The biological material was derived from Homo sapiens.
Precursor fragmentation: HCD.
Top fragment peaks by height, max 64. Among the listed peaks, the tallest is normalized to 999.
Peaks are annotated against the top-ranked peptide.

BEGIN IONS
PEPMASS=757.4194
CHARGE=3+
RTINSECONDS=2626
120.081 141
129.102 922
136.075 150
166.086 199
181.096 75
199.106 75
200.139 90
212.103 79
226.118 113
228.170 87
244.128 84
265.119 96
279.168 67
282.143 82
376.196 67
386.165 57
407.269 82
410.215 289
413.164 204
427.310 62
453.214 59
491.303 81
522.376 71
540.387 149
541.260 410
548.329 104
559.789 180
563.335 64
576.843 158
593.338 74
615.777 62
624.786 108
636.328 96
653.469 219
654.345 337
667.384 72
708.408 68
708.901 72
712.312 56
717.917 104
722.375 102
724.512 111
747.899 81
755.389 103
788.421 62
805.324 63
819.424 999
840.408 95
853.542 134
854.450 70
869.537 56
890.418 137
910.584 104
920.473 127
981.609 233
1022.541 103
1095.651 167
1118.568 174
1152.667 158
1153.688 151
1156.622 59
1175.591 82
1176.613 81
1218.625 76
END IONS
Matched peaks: immonium F at 120.081, y1+ at 166.086, internal PT-H2O at 181.096, internal PT at 199.106, internal KA at 200.139, b2+ at 228.170, internal DK at 244.128, y2+ at 279.168, y3+ at 407.269, y7++ at 410.215, internal PEAD at 413.164, b4+ at 427.310, b10++ at 491.303, b5-H2O+ at 522.376, b5+ at 540.387, internal PEADK at 541.260, b11++ at 548.329, y10++ at 559.789, b12++ at 576.843, y5+ at 593.338, b6+ at 653.469, internal PEADKI at 654.345, b14-NH3++ at 667.384, y6+ at 722.375, b7+ at 724.512, y7+ at 819.424, b8+ at 853.542, b9+ at 910.584, y8+ at 920.473, b10+ at 981.609, b11+ at 1095.651, y10+ at 1118.568, b12+ at 1152.667, y11+ at 1175.591
Interpretation: VKAKIIAEGANGPTTPEADKIF
Confidence in the match: 99%
Not ruled out: none close